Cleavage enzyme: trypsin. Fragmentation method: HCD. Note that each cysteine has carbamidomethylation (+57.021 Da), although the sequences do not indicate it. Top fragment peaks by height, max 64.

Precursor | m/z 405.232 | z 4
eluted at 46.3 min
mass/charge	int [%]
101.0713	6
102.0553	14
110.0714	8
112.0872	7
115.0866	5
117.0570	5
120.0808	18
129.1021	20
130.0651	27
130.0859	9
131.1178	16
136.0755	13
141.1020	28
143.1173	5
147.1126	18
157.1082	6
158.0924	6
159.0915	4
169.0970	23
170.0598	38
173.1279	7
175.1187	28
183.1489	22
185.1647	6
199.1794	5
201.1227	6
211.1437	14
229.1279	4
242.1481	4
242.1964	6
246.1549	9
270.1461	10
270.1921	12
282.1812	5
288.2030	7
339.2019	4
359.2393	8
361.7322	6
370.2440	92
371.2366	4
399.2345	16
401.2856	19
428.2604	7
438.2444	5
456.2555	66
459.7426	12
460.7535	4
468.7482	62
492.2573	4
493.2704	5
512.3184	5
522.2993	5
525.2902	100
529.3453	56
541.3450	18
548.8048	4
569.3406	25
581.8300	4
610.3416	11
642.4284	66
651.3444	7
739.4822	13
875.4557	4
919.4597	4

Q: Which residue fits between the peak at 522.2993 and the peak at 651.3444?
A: It works out to 129.0451, which fits glutamate (E) (residue mass 129.0426).

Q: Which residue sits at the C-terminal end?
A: R, arginine.

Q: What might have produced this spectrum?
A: RIEGLIEREYLAR, 0.99

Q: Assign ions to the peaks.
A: 525.2902 -> y8²⁺; 456.2555 -> b4; 468.7482 -> y7²⁺; 175.1187 -> y1; 569.3406 -> b5; 541.3450 -> a5; 399.2345 -> b3; 102.0553 -> immonium E; 136.0755 -> immonium Y; 270.1921 -> b2; 459.7426 -> y7-H2O²⁺; 610.3416 -> y10²⁺; 246.1549 -> y2; 359.2393 -> y3; 112.0872 -> immonium R-NH3; 428.2604 -> a4; 651.3444 -> y5; 157.1082 -> y1-H2O; 158.0924 -> y1-NH3; 242.1964 -> a2; 438.2444 -> b4-H2O; 522.2993 -> y4; 512.3184 -> int. LIER; 919.4597 -> y7-NH3; 581.8300 -> y9²⁺; 548.8048 -> b9²⁺; 371.2366 -> a3; 229.1279 -> y2-NH3

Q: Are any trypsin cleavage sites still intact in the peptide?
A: The count is 2, after R1 and R8.

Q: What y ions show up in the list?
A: y1, y2, y3, y4, y5, y7, y8, y9 and y10.

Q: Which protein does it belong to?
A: Cullin-3 (CUL3, Q13618), residues 744 to 756.

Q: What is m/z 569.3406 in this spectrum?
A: The ion b5 accounts for m/z 569.3406: the first 5 residues (RIEGL), charge 1+.